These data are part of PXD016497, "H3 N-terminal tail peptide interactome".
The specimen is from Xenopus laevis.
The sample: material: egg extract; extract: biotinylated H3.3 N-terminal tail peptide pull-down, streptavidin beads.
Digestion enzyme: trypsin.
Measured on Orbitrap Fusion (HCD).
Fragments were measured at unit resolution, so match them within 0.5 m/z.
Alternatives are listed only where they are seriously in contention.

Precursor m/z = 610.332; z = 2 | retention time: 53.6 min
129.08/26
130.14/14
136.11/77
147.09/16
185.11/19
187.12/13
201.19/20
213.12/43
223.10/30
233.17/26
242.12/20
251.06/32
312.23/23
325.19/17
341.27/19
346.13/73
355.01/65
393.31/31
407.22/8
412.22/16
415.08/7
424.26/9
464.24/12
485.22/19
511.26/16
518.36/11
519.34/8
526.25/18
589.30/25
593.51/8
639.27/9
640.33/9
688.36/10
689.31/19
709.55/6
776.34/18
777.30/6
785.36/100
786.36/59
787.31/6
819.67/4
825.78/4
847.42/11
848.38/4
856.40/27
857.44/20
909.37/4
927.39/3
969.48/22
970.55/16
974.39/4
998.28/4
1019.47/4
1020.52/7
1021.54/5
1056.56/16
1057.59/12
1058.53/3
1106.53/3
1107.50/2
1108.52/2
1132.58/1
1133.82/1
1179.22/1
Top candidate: YSLAPVAEELK (prob. 99%)
Modifications: none
Elemental formula: C56H90N12O18
Explained intensity: 51%
Bond coverage: 8 of 10
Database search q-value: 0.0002
Precursor neutral mass: 1218.649 Da
Fragment ions: 785.36 (y7); 346.13 (b3-18); 786.36 (y7 isotope); 251.06 (b2); 393.31 (y7^2+); 223.10 (a2); 856.40 (y8); 129.08 (y1-18); 233.17 (b2-18); 589.30 (y5); 969.48 (y9); 242.12 (y2-18); 485.22 (y9^2+); 1056.56 (y10); 970.55 (y9 isotope); 147.09 (y1); 1057.59 (y10 isotope); 518.36 (y4); 688.36 (y6); 407.22 (a4)